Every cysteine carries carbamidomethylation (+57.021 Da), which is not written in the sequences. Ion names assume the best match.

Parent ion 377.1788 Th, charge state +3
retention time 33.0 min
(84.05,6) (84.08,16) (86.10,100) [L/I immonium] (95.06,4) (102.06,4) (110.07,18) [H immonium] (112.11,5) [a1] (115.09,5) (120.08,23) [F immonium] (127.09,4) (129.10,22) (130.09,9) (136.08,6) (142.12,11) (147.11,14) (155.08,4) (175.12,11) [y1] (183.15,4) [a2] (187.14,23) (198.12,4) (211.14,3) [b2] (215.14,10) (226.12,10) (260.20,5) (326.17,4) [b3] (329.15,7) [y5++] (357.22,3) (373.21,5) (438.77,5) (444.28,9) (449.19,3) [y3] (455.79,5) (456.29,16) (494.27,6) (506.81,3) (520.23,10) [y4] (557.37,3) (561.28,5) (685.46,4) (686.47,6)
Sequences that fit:
- (+26)-LADFHANCR 75%
Observed mass: 1128.515 Da

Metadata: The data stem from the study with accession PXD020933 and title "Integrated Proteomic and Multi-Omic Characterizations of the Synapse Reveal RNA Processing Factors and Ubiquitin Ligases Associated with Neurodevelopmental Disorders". The study's record names Homo sapiens and Mus musculus. Experimental condition: strain: hiPSC-derived induced neurons; material: induced neurons; time: 3 weeks; extract: postsynaptic density fraction. Protease: trypsin. Measured on Q Exactive (HCD).